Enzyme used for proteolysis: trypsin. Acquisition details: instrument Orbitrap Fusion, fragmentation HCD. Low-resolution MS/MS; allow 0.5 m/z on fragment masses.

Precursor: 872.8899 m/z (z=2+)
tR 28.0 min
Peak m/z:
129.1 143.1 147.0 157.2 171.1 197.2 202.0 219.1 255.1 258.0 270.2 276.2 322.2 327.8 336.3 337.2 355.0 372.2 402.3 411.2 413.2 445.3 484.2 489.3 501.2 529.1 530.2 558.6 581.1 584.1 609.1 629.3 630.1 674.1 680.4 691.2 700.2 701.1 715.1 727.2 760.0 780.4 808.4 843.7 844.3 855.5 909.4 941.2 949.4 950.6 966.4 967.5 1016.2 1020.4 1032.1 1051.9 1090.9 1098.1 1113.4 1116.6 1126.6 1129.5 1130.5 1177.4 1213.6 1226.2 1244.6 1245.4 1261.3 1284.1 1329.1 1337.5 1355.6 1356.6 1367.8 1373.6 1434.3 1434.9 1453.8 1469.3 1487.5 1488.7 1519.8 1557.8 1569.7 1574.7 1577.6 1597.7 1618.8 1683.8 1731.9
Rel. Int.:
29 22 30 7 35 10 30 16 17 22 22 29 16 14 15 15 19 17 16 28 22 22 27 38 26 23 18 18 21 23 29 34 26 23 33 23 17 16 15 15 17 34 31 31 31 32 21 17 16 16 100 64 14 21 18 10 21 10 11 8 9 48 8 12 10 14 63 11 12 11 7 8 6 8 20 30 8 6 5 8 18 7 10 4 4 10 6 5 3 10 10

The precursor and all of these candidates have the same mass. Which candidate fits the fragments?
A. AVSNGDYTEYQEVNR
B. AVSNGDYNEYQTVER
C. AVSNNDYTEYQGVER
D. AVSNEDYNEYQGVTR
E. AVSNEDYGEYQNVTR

The answer is AVSNEDYGEYQNVTR, option E.

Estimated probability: 99%
Labelled peaks:
| m/z | ion |
|---|---|
| 276.2 | y2 |
| 489.3 | y4 |
| 780.4 | y6 |
| 909.4 | y7 |
| 966.4 | y8 |
| 1129.5 | y9 |
| 1244.6 | y10 |
| 1373.6 | y11 |
| 1574.7 | y13 |
| 171.1 | b2 |
| 258.0 | b3 |
| 372.2 | b4 |
| 501.2 | b5 |
| 157.2 | y1-H2O |
| 949.4 | y8-NH3 |
| 1355.6 | y11-H2O |
| 1356.6 | y11-NH3 |
| 1557.8 | y13-NH3 |
| 355.0 | b4-NH3 |
| 484.2 | b5-NH3 |
| 143.1 | a2 |
| 967.5 | y8 M+1 |
| 1130.5 | y9 M+1 |
| 1245.4 | y10 M+1 |